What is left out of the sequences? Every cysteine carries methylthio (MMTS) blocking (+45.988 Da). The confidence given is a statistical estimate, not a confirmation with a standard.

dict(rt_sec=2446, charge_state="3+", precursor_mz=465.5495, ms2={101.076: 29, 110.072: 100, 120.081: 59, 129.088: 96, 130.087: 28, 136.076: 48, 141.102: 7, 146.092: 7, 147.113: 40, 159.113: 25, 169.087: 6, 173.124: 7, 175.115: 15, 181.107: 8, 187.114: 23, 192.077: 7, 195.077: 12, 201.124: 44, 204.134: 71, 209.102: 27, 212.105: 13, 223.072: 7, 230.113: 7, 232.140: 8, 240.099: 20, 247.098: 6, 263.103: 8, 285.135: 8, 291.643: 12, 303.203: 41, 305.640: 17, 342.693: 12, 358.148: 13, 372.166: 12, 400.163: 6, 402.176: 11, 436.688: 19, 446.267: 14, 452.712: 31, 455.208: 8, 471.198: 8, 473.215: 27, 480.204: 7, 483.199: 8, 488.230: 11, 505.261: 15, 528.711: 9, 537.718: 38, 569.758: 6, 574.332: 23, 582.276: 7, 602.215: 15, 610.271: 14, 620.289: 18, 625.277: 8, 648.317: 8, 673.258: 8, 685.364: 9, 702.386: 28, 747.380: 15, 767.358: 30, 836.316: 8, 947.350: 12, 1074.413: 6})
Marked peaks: 110.072 (immonium H); 204.134 (y2); 120.081 (immonium F); 136.076 (immonium Y); 303.203 (y3); 147.113 (y1); 537.718 (b9-18^2+); 452.712 (y8^2+); 767.358 (y7); 130.087 (y1-17); 209.102 (internal-AH); 473.215 (b4-18); 240.099 (b2-17); 436.688 (b7-18^2+); 620.289 (y6); 305.640 (b5-18^2+); 505.261 (y5); 610.271 (b5-18); 372.166 (internal-YAH); 402.176 (b3-18); 488.230 (y9^2+); 181.107 (internal-AH-28); 471.198 (internal-AHFD); 625.277 (y11-17^2+); 285.135 (internal-HF); 263.103 (internal-FD); 480.204 (b8-18^2+); 569.758 (y10^2+); 400.163 (internal-HFD)
Ranked matches:
1. QQYAHFDSDVGK (confident)
Modifications: none | Theoretical neutral mass: 1393.6262 Da | Share of listed intensity explained: 58% | Bonds covered: 9 of 11 | Order taken from the database: S8-D9

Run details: The sample was prepared from Gallus gallus. Recorded for this sample: strain: specific-pathogen-free White Leghorn; material: spleen; time: 4 days post-infection. Protease: trypsin. Data acquired on Q Exactive.